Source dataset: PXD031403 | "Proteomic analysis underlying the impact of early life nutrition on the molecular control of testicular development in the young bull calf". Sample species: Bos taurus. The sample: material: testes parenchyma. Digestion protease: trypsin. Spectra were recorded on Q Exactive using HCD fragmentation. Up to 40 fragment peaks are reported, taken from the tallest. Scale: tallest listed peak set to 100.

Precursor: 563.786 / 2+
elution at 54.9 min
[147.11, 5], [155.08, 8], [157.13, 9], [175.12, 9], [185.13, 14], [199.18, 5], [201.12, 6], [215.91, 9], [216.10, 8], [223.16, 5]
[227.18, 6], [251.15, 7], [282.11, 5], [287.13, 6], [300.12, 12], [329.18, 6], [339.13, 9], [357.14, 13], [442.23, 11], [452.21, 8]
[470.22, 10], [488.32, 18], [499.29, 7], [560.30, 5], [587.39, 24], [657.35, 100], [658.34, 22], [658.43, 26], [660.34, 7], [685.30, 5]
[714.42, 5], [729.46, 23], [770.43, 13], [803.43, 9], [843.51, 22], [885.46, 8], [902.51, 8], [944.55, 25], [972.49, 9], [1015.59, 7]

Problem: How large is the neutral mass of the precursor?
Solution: A neutral mass of 1125.557 Da follows from (m/z − 1.00728) × 2.

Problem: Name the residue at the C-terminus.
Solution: Arginine (R).

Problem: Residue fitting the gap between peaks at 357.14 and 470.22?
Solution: The two peaks differ by 113.08; this matches leucine or isoleucine (L/I), residue mass 113.08.

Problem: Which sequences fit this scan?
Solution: GPSDLPGAAWR (0.99)

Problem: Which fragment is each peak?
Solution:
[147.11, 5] unknown, [155.08, 8] b2, [157.13, 9] unknown, [175.12, 9] y1, [185.13, 14] unknown, [199.18, 5] unknown, [201.12, 6] unknown, [215.91, 9] unknown, [216.10, 8] unknown, [223.16, 5] unknown
[227.18, 6] unknown, [251.15, 7] unknown, [282.11, 5] int PSD-H2O, [287.13, 6] unknown, [300.12, 12] int PSD, [329.18, 6] y6^2, [339.13, 9] b4-H2O, [357.14, 13] b4, [442.23, 11] a5, [452.21, 8] b5-H2O
[470.22, 10] b5, [488.32, 18] unknown, [499.29, 7] unknown, [560.30, 5] y5, [587.39, 24] unknown, [657.35, 100] y6, [658.34, 22] unknown, [658.43, 26] unknown, [660.34, 7] unknown, [685.30, 5] unknown
[714.42, 5] unknown, [729.46, 23] unknown, [770.43, 13] y7, [803.43, 9] unknown, [843.51, 22] unknown, [885.46, 8] y8, [902.51, 8] unknown, [944.55, 25] unknown, [972.49, 9] y9, [1015.59, 7] unknown

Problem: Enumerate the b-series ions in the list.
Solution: b2, b4 and b5.

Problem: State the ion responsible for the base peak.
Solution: The identity of the m/z 657.35 peak is y6: the last 6 residues (PGAAWR), charge 1+.

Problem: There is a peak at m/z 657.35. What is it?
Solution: That's y6 at m/z 657.35, in other words the last 6 residues (PGAAWR), charge 1+.